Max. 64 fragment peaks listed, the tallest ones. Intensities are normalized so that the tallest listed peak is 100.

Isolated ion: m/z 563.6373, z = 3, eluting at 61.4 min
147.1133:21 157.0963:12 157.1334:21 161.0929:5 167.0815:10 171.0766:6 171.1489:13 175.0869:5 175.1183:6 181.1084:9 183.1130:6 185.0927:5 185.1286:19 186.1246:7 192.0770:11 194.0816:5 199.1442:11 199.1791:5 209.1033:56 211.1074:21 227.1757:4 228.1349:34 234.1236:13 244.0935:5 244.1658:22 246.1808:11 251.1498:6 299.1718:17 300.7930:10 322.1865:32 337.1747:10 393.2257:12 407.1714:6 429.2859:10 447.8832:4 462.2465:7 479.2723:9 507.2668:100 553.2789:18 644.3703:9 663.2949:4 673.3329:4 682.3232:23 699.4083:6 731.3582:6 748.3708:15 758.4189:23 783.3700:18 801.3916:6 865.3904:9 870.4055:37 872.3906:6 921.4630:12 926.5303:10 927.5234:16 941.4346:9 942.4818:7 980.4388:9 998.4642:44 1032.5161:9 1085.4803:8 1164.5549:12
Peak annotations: y1 147.1133 | y2 244.1658 | y3 429.2859 | y5 644.3703 | y6 758.4189 | y7 921.4630 | y9 1164.5549 | b2 228.1349 | b3 299.1718 | y8-NH3 1032.5161 | b2-NH3 211.1074
Suggested sequence: VQALLDQYNSQK(cam)PK
Reliability: 90%
Modified residues: carbamidomethylation on K12; Chemical formula: C74H121N21O24; Explained intensity: 22%; Backbone bonds with an ion: 9 of 13; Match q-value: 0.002; Order not fixed by the main ion series: V1-Q2, D6-Q7, S10-Q11

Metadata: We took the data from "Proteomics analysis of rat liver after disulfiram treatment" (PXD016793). Organism(s): Rattus norvegicus. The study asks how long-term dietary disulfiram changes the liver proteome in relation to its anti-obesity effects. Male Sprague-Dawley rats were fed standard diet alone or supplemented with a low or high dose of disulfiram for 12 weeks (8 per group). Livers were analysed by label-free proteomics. Sample details: strain: Sprague-Dawley; material: liver; treatment: none (standard diet alone); dose: 0 mg/kg body weight; medium: standard diet; time: 12 weeks. enzyme=trypsin. How were the spectra acquired? On Q Exactive, using HCD.